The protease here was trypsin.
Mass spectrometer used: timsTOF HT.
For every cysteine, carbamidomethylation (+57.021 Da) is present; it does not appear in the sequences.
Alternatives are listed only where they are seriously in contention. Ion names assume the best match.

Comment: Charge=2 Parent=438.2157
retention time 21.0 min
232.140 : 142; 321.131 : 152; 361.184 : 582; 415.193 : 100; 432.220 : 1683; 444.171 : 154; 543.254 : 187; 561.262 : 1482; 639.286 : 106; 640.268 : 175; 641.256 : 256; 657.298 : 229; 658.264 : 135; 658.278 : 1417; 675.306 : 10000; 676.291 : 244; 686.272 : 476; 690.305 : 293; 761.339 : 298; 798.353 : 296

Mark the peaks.
y2+ +GR at 232.140, y3+ +E at 361.184, y4+ +A at 432.220, y5+ +E at 561.262, y6+ +N at 675.306, y4-NH3+ at 415.193, y5-H2O+ at 543.254, y6-H2O+ at 657.298, y6-NH3+ at 658.278, internal NEAE at 444.171

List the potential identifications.
- SINEAEGR | high

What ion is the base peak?
You are looking at y6+ at m/z 675.306, which corresponds to the last 6 residues (NEAEGR), charge 1+.